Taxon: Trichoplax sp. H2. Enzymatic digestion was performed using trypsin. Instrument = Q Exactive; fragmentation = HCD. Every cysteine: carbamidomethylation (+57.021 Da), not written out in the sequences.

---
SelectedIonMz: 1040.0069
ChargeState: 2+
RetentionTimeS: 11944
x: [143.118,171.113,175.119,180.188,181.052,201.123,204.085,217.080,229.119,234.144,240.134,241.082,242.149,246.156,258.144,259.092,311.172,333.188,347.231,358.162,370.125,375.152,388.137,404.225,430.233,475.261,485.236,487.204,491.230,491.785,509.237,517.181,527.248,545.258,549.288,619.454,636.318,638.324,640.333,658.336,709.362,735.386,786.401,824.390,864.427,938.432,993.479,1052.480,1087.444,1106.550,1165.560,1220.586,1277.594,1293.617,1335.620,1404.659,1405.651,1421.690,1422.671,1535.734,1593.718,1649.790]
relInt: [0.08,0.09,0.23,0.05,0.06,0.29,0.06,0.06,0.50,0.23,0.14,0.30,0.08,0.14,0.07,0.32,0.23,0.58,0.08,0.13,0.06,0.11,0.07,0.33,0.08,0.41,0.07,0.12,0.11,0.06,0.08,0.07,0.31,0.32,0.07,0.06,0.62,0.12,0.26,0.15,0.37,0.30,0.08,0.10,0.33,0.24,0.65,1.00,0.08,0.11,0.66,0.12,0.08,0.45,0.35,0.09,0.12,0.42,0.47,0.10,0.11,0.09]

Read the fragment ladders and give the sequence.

A precursor at m/z 1040.0069 with charge 2+ means a neutral mass of 2077.999 Da.

Stepping through the y ions from the C-terminus, beginning from water plus a proton (19.018):
y1 175.119: +156.101 = R
y2 246.156: +71.037 = A
y3 333.188: +87.032 = S
y4 404.225: +71.037 = A
y5 475.261: +71.036 = A
y6 638.324: +163.063 = Y
y7 709.362: +71.038 = A
y8 824.390: +115.028 = D
y9 938.432: +114.042 = N
y10 1052.480: +114.048 = N
y11 1165.560: +113.080 = L/I
y12 1293.617: +128.057 = Q
y13 1421.690: +128.073 = Q
y15 1649.790: +228.100 = possibly D + L/I, or E + V, or M + P, or N + N (order not shown)
What remains between the final y ion and the whole peptide (MH+)? 429.22 = a stretch of undetermined residues

Reading from the N-terminal end, the b series starts at a proton (1.007):
b2 171.113: +170.106 = possibly A + V, or G + L/I (order not shown)
b3 258.144: +87.031 = S
b5 430.233: +172.089 = possibly A + T (order not shown)
b6 545.258: +115.025 = D
b7 658.336: +113.078 = L/I
b8 786.401: +128.065 = Q

Result: [170.106]S[172.089]DLQQLNNDAYAASAR, incomplete where a mass is shown. L is written for L/I.

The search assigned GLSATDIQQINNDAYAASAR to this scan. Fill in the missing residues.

GL accounts for the 170.106 gap (calc. 170.106).
AT accounts for the 172.089 gap (calc. 172.085).
Calculated mass 2078.003 Da; observed 2077.999 Da.

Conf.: firm
Annotation: y1 175.119; y2 246.156; y3 333.188; y4 404.225; y5 475.261; y6 638.324; y7 709.362; y8 824.390; y9 938.432; y10 1052.480; y11 1165.560; y12 1293.617; y13 1421.690; y15 1649.790; b2 171.113; b3 258.144; b5 430.233; b6 545.258; b7 658.336; b8 786.401; y13-NH3 1404.659; b3-H2O 240.134; b4-H2O 311.172; b6-H2O 527.248; b7-H2O 640.333; a2 143.118; int LS 201.123; int TD 217.080; int DI 229.119; int IQ 242.149; int SATD 375.152; int DIQQ 485.236; y13-NH3 isotope 1405.651